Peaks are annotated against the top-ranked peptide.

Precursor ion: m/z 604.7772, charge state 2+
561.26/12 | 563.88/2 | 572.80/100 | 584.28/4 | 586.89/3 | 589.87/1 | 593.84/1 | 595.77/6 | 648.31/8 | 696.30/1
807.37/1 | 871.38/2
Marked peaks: 561.26 b3, 595.77 prec-H2O++, 648.31 y4, 871.38 b5
Top hit: (+229.16)-SEDYM(+15.99)YR
Est. probability: 0.90
Modifications: a TMT 6/10/11-plex tag on the N-terminus and oxidation on M5
Elemental formula: C49[13C]4H78N11[15N]O18S
Precursor mass error: +1.3 ppm
Matched intensity: 20%
Cleavages seen: 2 of 6
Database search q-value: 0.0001
Stretches of unproven order: S1-D3, Y4-M5, Y6-R7

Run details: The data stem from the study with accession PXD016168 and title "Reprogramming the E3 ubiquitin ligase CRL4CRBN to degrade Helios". The sample was sourced from Homo sapiens. Sample details: run type: fraction series; strain: Jurkat; material: cells; health: T-cell acute lymphoblastic leukemia cell line; time: 4 hours; tmt channels: vehicle (DMSO) x3, ALV1 1 µM, ALV2 1 µM; fraction: 6. Protease: trypsin. How were the spectra acquired? On Orbitrap Fusion Lumos, using CID. Fragments were measured at unit resolution, so match them within 0.5 m/z.